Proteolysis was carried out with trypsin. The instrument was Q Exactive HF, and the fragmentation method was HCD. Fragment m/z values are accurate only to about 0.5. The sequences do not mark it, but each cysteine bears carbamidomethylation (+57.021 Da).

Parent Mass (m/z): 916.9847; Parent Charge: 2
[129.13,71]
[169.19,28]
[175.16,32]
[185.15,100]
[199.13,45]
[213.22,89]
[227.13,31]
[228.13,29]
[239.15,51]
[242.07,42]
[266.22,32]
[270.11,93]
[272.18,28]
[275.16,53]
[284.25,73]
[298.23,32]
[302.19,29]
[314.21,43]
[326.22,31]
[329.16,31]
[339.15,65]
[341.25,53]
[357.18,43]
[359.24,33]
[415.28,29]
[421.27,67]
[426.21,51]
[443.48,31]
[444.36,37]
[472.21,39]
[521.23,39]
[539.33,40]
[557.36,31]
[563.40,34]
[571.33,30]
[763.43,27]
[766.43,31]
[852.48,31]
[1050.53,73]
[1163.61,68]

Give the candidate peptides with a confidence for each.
{"VLGVSDVITWNDIHHK": "firm, 99%"}

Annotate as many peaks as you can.
129.13: y1-H2O; 185.15: a2; 213.22: b2; 242.07: a3; 266.22: y2-H2O; 270.11: b3; 284.25: y2; 341.25: a4; 421.27: y3; 571.33: b6; 763.43: y6; 1050.53: y8; 1163.61: y9

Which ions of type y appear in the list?
y2, y3, y6, y8 and y9.

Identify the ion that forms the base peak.
That peak, m/z 185.15, is a2: the first 2 residues (VL), charge 1+, minus CO.

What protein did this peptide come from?
E3 ubiquitin-protein ligase DTX3L (DTX3L, Q8TDB6), residues 694 to 709.